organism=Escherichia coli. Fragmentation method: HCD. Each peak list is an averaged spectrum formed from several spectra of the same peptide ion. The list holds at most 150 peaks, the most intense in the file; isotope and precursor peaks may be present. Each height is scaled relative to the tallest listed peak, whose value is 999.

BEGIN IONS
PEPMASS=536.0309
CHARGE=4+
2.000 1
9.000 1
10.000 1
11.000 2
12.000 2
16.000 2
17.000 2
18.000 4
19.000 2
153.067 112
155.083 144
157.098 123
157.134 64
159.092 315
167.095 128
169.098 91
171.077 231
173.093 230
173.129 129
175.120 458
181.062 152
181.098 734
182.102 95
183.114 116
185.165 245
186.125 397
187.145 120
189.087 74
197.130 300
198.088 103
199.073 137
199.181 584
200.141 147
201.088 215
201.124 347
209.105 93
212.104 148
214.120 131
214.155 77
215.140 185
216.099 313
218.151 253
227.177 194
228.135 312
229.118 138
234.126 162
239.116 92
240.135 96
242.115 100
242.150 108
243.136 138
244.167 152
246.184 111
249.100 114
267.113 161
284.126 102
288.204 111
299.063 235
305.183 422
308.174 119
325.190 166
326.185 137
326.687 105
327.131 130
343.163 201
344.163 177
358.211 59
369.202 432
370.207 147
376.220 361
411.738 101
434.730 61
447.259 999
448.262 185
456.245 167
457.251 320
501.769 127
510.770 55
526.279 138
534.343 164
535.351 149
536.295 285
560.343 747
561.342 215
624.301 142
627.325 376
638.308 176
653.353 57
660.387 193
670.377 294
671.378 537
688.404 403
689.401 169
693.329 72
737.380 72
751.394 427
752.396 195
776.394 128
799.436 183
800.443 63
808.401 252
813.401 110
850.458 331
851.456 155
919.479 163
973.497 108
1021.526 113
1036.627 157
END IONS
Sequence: LIAHVGC[+57.0215]VSTAESQQLAASAK
ID confidence: almost certain
Could also be: -
Elemental formula: C90H153N27O31S | Theoretical neutral mass: 2140.0947 Da | Share of listed intensity explained: 38% | Bond coverage: 10 of 20 | Organism: Escherichia coli | Order taken from the database: A3-V5, G6-C7, S9-Q14, A20-K21
Peak labels:
- 218.15: y2
- 305.18: y3
- 376.22: y4
- 447.26: y5
- 560.34: y6
- 688.40: y7
- 227.18: b2
- 534.34: b5
- 751.39: b7
- 850.46: b8
- 200.14: y2-H2O
- 201.12: y2-NH3
- 358.21: y4-H2O
- 671.38: y7-NH3
- 799.44: y8-NH3
- 919.48: b9-H2O
- 510.77: b10-H2O 2+
- 199.18: a2
- 308.17: int. AHV
- 344.16: int. SQQ
- 370.21: int. QQL
- 448.26: y5 13C
- 561.34: y6 13C
- 689.40: y7 13C
- 752.40: b7 13C
- 800.44: y8-NH3 13C
- 851.46: b8 13C